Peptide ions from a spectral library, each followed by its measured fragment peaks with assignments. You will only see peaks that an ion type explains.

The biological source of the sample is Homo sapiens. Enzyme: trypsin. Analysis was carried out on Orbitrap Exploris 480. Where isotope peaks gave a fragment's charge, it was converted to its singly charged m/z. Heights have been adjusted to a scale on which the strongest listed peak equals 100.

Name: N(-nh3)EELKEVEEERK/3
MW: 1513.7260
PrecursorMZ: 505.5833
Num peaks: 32
199.071 10 a2
227.066 11 b2
241.082 13 internal-EE-H2O
242.186 15 internal-LK
259.092 11 internal-EE
281.153 11 y4(2+)
303.214 19 y2
336.670 18 y5-H2O(2+)
345.675 10 y5(2+)
356.109 14 b3
371.229 9 internal-ELK
395.209 19 y6(2+)
432.257 43 y3
450.725 19 y7-H2O(2+)
459.730 20 y7(2+)
499.582 62 precursor-H2O(3+)
523.778 32 y8(2+)
543.290 12 y4-H2O
561.300 79 y4
580.320 35 y9(2+)
597.289 11 b5
635.835 57 y10-H2O(2+)
644.841 34 y10(2+)
672.331 38 y5-H2O
690.342 100 y5
700.359 27 y11-H2O(2+)
708.320 16 b6-H2O
709.367 23 y11(2+)
726.331 22 b6
789.411 56 y6
900.442 24 y7-H2O
918.453 65 y7
Estimated probability: 90%

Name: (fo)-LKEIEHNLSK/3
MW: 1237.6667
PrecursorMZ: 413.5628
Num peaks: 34
129.102 100 y1-H2O
130.086 22 y1-NH3
147.113 19 y1
200.139 4 internal-NL-CO
228.134 3 internal-NL
234.145 23 y2
252.109 6 internal-HN
252.170 18 b2-H2O
267.109 4 internal-EH
299.669 10 y5(2+)
347.228 5 y3
355.185 5 y6-H2O(2+)
366.536 5 y9(3+)
371.229 3 a3
381.152 4 internal-EHN
381.214 12 b3-H2O
389.708 11 b6(2+)
399.223 10 b3
407.559 22 precursor-H2O(3+)
420.733 3 y7(2+)
437.724 6 b7-H2O(2+)
446.729 18 b7(2+)
461.272 14 y4
476.249 15 y8-H2O(2+)
485.252 7 y8(2+)
494.234 3 internal-IEHN
503.271 3 b8(2+)
512.307 5 b4
546.787 3 b9(2+)
549.300 2 y9(2+)
598.329 8 y5
641.349 5 b5
727.376 8 y6
778.404 3 b6
Estimated probability: 90%